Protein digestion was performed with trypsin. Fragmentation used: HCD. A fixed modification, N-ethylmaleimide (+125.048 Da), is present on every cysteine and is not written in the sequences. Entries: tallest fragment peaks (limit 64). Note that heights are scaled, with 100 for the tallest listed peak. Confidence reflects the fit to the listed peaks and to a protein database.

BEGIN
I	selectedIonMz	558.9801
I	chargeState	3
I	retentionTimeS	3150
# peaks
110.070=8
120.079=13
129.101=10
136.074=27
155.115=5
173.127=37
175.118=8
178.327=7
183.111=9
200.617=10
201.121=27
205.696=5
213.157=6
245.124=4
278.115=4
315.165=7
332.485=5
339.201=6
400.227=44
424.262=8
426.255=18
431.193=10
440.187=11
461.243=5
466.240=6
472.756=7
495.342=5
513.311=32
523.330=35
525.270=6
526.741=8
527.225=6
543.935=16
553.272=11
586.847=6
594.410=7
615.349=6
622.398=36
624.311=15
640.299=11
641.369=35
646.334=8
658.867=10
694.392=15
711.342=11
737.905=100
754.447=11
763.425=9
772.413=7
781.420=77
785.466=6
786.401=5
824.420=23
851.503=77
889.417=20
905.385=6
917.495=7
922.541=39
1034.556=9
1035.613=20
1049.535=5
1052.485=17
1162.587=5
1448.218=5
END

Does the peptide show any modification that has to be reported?
The answer is no.

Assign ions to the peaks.
175.118 y1 +R; 400.227 y3 +PQ; 200.617 y3²⁺; 513.311 y4 +L; 641.369 y5 +Q; 754.447 y6 +L; 851.503 y7 +P; 426.255 y7²⁺; 922.541 y8 +A; 586.847 y10²⁺ +HL; 615.349 y11²⁺ +G; 658.867 y12²⁺ +S; 694.392 y13²⁺ +A; 737.905 y14²⁺ +S; 781.420 y15²⁺ +S; 201.121 b2 +LS; 640.299 b7; 824.420 b9 +LA; 461.243 b10²⁺ +P; 1034.556 b11 +L; 772.413 y15-H2O²⁺; 183.111 b2-H2O; 173.127 a2; 339.201 internal-PLQ; 110.070 imm. H

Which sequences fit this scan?
LSSASGHLAPLQLPQR 99%

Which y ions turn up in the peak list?
y1, y3, y4, y5, y6, y7, y8, y10, y11, y12, y13, y14 and y15.

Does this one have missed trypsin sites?
None present.

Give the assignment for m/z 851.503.
What appears at m/z 851.503 is y7, namely the last 7 residues (PLQLPQR), charge 1+.